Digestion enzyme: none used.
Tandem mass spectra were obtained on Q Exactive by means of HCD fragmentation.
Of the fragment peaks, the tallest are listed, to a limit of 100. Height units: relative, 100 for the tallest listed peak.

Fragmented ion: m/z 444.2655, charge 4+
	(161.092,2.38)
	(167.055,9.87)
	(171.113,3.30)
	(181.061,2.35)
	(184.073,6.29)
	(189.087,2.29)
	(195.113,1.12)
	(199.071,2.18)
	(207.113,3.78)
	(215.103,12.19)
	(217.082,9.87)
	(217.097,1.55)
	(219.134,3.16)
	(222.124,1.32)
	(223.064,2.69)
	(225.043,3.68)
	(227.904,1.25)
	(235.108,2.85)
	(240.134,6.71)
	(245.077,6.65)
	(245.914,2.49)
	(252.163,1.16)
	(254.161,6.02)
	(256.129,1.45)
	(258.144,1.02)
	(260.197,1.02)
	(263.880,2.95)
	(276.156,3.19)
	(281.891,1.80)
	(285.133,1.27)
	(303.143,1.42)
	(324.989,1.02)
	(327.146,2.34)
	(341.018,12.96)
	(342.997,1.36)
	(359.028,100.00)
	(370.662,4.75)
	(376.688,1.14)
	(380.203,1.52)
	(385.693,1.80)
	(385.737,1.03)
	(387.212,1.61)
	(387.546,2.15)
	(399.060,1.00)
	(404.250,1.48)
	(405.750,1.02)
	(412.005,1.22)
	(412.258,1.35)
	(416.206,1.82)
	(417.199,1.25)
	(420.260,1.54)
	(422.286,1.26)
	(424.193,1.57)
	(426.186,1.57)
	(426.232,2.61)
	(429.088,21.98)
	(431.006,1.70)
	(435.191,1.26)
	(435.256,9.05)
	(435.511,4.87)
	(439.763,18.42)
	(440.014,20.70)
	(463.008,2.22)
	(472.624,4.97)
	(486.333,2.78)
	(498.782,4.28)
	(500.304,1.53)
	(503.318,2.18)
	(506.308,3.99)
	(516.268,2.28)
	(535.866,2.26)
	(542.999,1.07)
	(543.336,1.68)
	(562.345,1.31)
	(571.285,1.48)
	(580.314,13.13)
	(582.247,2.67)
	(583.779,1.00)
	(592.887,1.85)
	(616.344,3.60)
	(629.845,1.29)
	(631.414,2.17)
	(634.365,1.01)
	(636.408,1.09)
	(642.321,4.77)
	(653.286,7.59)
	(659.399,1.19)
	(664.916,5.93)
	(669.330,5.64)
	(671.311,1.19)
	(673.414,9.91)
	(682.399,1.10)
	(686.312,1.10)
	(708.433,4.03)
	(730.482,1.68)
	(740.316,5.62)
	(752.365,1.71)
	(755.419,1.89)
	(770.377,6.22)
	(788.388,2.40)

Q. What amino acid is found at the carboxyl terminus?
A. Glutamate, i.e. E.

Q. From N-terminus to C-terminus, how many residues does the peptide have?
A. It contains 16 residues.

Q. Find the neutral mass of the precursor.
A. Mass (neutral) 1773.033 Da, computed as (m/z − 1.00728) × 4.

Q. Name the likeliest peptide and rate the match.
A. EKTSGSNVKIVKVKKE (very high)

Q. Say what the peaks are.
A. 215.10 is b4-17^2+, 240.13 is b2-18, 252.16 is y4^2+, 258.14 is b2, 276.16 is y2, 404.25 is y3, 412.01 is y15^4+, 412.26 is y15^4+ isotope, 422.29 is y7^2+, 439.76 is precursor-18^4+, 440.01 is precursor-17^4+, 472.62 is y13^3+, 486.33 is y8^2+, 500.30 is b14^3+, 503.32 is y4, 506.31 is y14^3+, 535.87 is y9^2+, 543.00 is b15^3+, 543.34 is b15^3+ isotope, 592.89 is y10^2+, 631.41 is y5, 636.41 is y11^2+, 664.92 is y12^2+, 686.31 is b7-18, 708.43 is y13^2+, 730.48 is y6